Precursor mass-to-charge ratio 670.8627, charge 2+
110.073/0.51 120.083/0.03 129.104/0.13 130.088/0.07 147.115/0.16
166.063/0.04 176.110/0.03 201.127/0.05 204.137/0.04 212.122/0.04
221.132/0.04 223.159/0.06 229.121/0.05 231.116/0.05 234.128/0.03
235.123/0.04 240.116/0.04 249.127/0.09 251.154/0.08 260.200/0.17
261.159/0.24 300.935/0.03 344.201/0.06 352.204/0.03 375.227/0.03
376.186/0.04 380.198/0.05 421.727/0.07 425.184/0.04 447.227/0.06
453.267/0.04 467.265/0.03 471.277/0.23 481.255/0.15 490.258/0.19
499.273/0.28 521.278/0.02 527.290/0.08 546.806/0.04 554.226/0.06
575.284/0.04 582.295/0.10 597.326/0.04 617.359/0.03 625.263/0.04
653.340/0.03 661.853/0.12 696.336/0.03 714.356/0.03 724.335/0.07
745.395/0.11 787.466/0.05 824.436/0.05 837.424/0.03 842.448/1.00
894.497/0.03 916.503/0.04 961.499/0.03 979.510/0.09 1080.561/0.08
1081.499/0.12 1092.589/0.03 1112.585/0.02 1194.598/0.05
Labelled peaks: 147.115 (y1+), 204.137 (y2+), 261.159 (y3+), 376.186 (y4+), 447.227 (y5+), 575.284 (y6+), 745.395 (y8+), 842.448 (y9+), 421.727 (y9++), 979.510 (y10+), 490.258 (y10++), 1092.589 (y11+), 546.806 (y11++), 597.326 (y12++), 249.127 (b2+), 499.273 (b4+), 894.497 (b8+), 1080.561 (b10+), 1194.598 (b12+), 129.104 (y1-H2O+), 130.088 (y1-NH3+), 824.436 (y9-H2O+), 961.499 (y10-H2O+), 231.116 (b2-H2O+), 344.201 (b3-H2O+), 221.132 (a2+), 471.277 (a4+), 661.853 (precursor-H2O++), 223.159 (int. IH-CO), 235.123 (int. HP), 251.154 (int. IH), 352.204 (int. TIH), 467.265 (int. PGIQA), 582.295 (int. PGIQAD), 110.073 (imm. H), 120.083 (imm. F)
Plausible peptides:
1. FTIHPGIQADGGK (99%)
PTMs: none | Formula: C60H93N17O18 | Theoretical neutral mass: 1339.6884 Da | Precursor error: +16.7 ppm | Cleavages seen: 11 of 12 | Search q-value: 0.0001 | Protein match: Arginine deiminase (arcA, A0AAW9JM70) | Protein positions: 283-295 | Protein's organism: Carnobacterium maltaromaticum | Precursor neutral mass: 1339.711 Da | Residues the ladder does not order: G6-I7
Looks chimeric with: TGEHEAVLEDLK (2+, m/z 670.85): 260.200 (y2+), 375.227 (y3+), 425.184 (b4+), 554.226 (b5+), 617.359 (y5+), 625.263 (b6+), 724.335 (b7+), 787.466 (y7+), 837.424 (b8+), 1081.499 (b10+)

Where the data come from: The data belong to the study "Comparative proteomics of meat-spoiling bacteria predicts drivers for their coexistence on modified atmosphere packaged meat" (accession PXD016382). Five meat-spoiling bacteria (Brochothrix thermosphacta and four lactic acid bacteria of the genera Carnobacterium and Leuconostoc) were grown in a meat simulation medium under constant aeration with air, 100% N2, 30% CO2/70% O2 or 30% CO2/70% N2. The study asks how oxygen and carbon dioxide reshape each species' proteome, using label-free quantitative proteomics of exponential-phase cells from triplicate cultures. The sample: material: bacterial cells; medium: meat simulation medium; time: exponential growth phase. The digest was prepared with trypsin. The peptide ions were fragmented by HCD; the mass spectrometer was Q Exactive HF-X.